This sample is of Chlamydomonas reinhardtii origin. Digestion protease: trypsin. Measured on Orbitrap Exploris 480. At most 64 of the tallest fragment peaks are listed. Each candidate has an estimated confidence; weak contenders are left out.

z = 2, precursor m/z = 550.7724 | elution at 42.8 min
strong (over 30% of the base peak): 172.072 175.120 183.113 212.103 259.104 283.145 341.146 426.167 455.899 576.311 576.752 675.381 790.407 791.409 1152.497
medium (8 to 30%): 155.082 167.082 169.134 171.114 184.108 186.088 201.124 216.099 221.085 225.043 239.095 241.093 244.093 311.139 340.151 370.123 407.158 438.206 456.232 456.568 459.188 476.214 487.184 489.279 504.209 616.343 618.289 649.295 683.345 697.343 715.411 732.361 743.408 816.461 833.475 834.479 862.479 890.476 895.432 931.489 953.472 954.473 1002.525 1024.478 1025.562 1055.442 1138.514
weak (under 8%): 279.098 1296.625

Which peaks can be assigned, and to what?
* 790.41 = y8
* 283.15 = a2
* 576.31 = y6
* 175.12 = y1
* 675.38 = y7
* 426.17 = b3
* 311.14 = b2
* 489.28 = y5
* 953.47 = y9
* 216.10 = int SGA

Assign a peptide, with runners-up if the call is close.
FYDVSSGAVR
Conf.: very strong

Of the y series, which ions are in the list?
y1, y5, y6, y7, y8 and y9.